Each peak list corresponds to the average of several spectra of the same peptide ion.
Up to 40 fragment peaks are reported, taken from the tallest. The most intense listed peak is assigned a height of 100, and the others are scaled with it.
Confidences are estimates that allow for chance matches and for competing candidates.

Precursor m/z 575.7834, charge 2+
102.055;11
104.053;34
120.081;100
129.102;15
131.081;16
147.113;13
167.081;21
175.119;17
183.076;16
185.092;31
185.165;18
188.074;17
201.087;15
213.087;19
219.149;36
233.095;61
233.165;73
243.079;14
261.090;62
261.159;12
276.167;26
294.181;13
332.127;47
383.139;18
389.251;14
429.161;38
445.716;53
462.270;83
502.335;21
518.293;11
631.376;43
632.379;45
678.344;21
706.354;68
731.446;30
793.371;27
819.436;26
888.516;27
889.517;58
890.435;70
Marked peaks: y1 at 175.119 | y2 at 276.167 | y4 at 518.293 | y6 at 706.354 | y7 at 819.436 | b2 at 261.090 | b3 at 332.127 | b2-H2O at 243.079 | a2 at 233.095 | imm E at 102.055 | imm M at 104.053
Top hit: MEALGMIETR (prob. 0.99)
Share of listed intensity explained: 28%
Bond coverage: 6 of 9
Protein: Bacterial microcompartment shell protein EutM (eutM, P0ABF4)
Residues: 1-10
Protein's organism: Escherichia coli

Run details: The analysed material came from Escherichia coli. Ions fragmented via HCD.